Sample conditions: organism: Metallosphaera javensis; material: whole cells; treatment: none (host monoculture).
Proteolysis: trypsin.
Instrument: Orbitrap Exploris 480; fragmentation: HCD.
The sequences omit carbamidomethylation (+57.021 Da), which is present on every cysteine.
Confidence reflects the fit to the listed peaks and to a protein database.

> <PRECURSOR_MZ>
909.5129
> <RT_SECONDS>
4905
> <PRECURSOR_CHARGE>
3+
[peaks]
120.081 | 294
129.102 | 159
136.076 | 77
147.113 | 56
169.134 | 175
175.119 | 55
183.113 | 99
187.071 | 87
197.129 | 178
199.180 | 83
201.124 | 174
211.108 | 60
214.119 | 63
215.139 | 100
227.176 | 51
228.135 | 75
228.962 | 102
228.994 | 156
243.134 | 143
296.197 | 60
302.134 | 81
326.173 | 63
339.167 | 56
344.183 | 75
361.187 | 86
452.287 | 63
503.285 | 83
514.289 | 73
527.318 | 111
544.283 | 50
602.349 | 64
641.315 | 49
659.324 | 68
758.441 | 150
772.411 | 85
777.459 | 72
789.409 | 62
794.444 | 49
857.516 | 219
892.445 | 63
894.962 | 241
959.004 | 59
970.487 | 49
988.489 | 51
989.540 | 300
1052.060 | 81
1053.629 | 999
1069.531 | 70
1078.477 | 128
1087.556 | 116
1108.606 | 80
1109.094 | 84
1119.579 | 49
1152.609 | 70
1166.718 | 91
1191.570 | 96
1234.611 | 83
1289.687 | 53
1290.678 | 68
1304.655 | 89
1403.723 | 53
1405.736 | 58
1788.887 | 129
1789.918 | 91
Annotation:
mz,ion
147.113,y1
503.285,y4
602.349,y5
758.441,y7
857.516,y8
1053.629,y10
527.318,y10(2+)
1166.718,y11
243.134,b2
344.183,b3
659.324,b6
772.411,b7
988.489,b9
1087.556,b10
1234.611,b11
129.102,y1-H2O
326.173,b3-H2O
641.315,b6-H2O
970.487,b9-H2O
1069.531,b10-H2O
215.139,a2
169.134,PV-CO internal
183.113,TV-H2O internal
197.129,PV internal
199.180,LI-CO internal
201.124,TV internal
214.119,VN internal
227.176,LI internal
228.135,NL internal
296.197,PVV internal
361.187,FVN internal
452.287,PVVGV internal
120.081,imm(F)
ID: LETVSEISEVFVNLIPVVGVVNELK
Conf.: very high, 99%
Matched intensity: 61%
Bonds covered: 14 of 24
Measured neutral mass: 2725.517 Da
Order taken from the database: L1-E2, V4-E6, S8-E9, V12-L14, P16-V17, G19-V20, N22-L24